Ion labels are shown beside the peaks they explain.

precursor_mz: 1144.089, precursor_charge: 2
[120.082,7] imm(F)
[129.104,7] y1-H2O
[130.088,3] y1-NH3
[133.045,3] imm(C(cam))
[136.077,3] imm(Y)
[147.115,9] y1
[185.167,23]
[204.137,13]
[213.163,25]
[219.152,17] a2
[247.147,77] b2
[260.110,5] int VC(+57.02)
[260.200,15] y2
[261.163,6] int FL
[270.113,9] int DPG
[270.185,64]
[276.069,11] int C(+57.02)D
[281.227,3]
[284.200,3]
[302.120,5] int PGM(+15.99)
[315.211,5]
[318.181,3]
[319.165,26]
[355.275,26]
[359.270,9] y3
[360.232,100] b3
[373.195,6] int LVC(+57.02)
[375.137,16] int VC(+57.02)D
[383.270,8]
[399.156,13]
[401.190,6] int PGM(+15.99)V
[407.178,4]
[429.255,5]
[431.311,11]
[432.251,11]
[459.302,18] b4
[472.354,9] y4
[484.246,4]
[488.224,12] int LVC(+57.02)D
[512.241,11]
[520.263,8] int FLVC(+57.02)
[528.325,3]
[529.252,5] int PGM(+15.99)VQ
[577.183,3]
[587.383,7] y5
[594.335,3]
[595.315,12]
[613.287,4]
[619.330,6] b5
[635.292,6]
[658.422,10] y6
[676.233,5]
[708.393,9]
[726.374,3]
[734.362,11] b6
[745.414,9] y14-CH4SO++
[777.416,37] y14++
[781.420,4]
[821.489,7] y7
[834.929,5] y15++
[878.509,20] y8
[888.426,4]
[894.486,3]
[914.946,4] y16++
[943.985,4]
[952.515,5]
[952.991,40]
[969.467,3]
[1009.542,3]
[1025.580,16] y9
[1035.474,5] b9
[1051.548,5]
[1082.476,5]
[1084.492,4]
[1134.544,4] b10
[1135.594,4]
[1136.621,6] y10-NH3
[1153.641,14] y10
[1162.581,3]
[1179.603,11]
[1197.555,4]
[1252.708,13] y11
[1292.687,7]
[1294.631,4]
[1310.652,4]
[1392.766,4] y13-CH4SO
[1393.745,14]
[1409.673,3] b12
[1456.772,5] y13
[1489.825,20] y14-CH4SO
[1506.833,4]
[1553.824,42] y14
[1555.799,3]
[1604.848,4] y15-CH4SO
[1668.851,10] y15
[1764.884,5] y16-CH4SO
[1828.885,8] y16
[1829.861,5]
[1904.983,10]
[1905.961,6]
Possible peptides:
#1 VFLVC(+57.02)DPGM(+15.99)VQFGYADLVIK, probability 90%
Modifications: carbamidomethylation on C5 and oxidation on M9; Monoisotopic mass: 2286.1428 Da; Bond coverage: 17 of 19; Protein match: Aldehyde-alcohol dehydrogenase (adhE, A0AAW9JXB7); Protein positions: 490-509; Taxon: Carnobacterium maltaromaticum; Measured neutral mass: 2286.163 Da; Order not shown by the fragments: V1-F2, G8-M9
Probable second peptide in the scan: VIGLPGDEITIQDDILYINGK, 2+, precursor 1143.63. Ions: y2 204.137, b2 213.163, b3 270.185, y3 318.181, b4 383.270, y5 594.335, b8 781.420

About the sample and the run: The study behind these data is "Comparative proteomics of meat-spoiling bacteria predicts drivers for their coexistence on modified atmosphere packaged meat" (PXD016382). Sample conditions: material: bacterial cells; medium: meat simulation medium; time: exponential growth phase. Proteins were proteolysed with trypsin. The instrument in this experiment was Q Exactive HF-X; ions were fragmented by HCD.